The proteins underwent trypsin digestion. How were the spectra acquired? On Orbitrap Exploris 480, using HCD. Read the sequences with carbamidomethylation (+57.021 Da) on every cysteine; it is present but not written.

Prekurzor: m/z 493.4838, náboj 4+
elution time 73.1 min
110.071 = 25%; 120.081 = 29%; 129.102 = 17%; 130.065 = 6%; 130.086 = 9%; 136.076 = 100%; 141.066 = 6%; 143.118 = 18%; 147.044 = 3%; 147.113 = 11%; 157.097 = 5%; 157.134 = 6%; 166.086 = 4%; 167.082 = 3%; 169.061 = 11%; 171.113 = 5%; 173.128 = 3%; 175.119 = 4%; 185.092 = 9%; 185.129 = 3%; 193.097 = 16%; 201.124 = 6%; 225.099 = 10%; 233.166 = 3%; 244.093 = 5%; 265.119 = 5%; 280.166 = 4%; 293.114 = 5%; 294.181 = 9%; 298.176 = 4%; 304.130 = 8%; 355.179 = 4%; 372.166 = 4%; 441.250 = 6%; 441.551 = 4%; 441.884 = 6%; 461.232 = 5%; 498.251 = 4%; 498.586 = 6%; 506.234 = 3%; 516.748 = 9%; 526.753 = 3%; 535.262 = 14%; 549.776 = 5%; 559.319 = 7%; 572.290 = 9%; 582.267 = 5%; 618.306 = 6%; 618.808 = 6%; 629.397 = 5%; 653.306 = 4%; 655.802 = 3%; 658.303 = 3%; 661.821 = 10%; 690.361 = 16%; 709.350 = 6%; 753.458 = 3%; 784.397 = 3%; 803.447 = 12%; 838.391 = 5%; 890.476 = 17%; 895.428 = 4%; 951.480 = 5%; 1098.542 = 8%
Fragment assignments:
y1 +K 147.113
y2 +F 294.181
y3 +F 441.250
y4 +M 572.290
y5 +H 709.350
y5(2+) 355.179
y6 +E 838.391
y7 +I 951.480
y8 +F 1098.542
y8(2+) 549.776
y9(2+) +H 618.306
y10(2+) +S 661.821
y10(3+) 441.551
y12(3+) +GI 498.251
y1-H2O 129.102
y1-NH3 130.086
y10-NH3(2+) 653.306
b2-H2O 169.061
GI-CO internal 143.118
GI internal 171.113
IS-CO internal 173.128
IS internal 201.124
SH internal 225.099
YE-CO internal 265.119
YE internal 293.114
SHF internal 372.166
imm(H) 110.071
imm(F) 120.081
imm(Y) 136.076
y10(3+) 13C 441.884
y12(3+) 13C 498.586
y9(2+) 13C 618.808
Possible sequences: {"EGYEGISHFIEHMFFK": "high, 99%"}
Modifications: none; Precursor error: +1.4 ppm; Cleavages seen: 11 of 15; Taxon: Dehalobacter restrictus; Neutral mass: 1969.906 Da; Residues whose order the peaks leave open: E1-E4, G5-I6